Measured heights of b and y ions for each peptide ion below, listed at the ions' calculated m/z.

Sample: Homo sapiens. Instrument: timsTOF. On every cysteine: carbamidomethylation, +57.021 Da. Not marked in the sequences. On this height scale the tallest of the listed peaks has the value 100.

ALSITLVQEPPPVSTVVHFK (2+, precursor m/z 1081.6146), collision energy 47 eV
m=599.376 h=26 [b6]
m=698.445 h=24 [b7]
m=955.546 h=23 [b9]
m=1013.578 h=22 [y9]
m=1207.683 h=100 [y11]
m=1336.726 h=34 [y12]
m=1464.785 h=38 [y13]

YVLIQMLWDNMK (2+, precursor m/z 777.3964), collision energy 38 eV
m=263.139 h=46 [b2]
m=376.223 h=56 [b3]
m=392.196 h=36 [y3]
m=489.307 h=48 [b4]
m=507.223 h=100 [y4]
m=617.366 h=30 [b5]
m=693.302 h=49 [y5]
m=748.406 h=33 [b6]
m=806.387 h=60 [y6]
m=861.490 h=27 [b7]
m=937.427 h=95 [y7]
m=1065.486 h=53 [y8]
m=1178.570 h=24 [y9]
m=1291.654 h=20 [y10]
m=1390.722 h=54 [y11]

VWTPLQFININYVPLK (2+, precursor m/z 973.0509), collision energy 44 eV
m=286.155 h=22 [b2]
m=357.250 h=100 [y3]
m=387.203 h=93 [b3]
m=456.318 h=46 [y4]
m=597.340 h=37 [b5]
m=725.398 h=32 [b6]
m=733.424 h=36 [y6]
m=846.508 h=37 [y7]
m=872.466 h=31 [b7]
m=960.551 h=34 [y8]
m=1073.635 h=35 [y9]
m=1220.704 h=38 [y10]

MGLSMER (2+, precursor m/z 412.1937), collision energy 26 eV
m=389.185 h=22 [b4]
m=435.202 h=32 [y3]
m=522.234 h=44 [y4]
m=635.318 h=39 [y5]
m=692.340 h=100 [y6]

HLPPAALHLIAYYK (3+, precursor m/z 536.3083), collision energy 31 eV
m=294.169 h=70 [b6^2+]
m=310.176 h=33 [y2]
m=350.711 h=100 [b7^2+]
m=473.239 h=35 [y3]
m=587.330 h=69 [b6]
m=630.361 h=52 [y11^2+]
m=657.361 h=83 [y5]
m=678.887 h=51 [y12^2+]
m=700.414 h=35 [b7]
m=735.429 h=43 [y13^2+]
m=770.445 h=40 [y6]
m=837.473 h=37 [b8]
m=907.504 h=25 [y7]
m=1020.588 h=19 [y8]
m=1091.625 h=25 [y9]
m=1162.662 h=46 [y10]
m=1259.715 h=27 [y11]

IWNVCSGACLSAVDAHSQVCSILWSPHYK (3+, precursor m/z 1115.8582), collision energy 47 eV
m=300.171 h=47 [b2]
m=414.214 h=58 [b3]
m=447.235 h=36 [y3]
m=513.282 h=78 [b4]
m=631.320 h=65 [y5]
m=673.313 h=28 [b5]
m=759.382 h=57 [y12^2+]
m=760.345 h=40 [b6]
m=817.399 h=47 [y6]
m=871.428 h=100 [y14^2+]
m=888.403 h=24 [b8]
m=930.483 h=52 [y7]
m=1028.472 h=46 [b19^2+]
m=1049.512 h=33 [y18^2+]
m=1093.028 h=47 [y19^2+]
m=1149.570 h=78 [y20^2+]
m=1161.518 h=22 [b10]
m=1229.586 h=76 [y21^2+]
m=1265.104 h=56 [y22^2+]
m=1293.615 h=64 [y23^2+]
m=1337.131 h=36 [y24^2+]
m=1417.146 h=77 [y25^2+]
m=1418.656 h=33 [b13]
m=1466.681 h=56 [y26^2+]
m=1523.702 h=58 [y27^2+]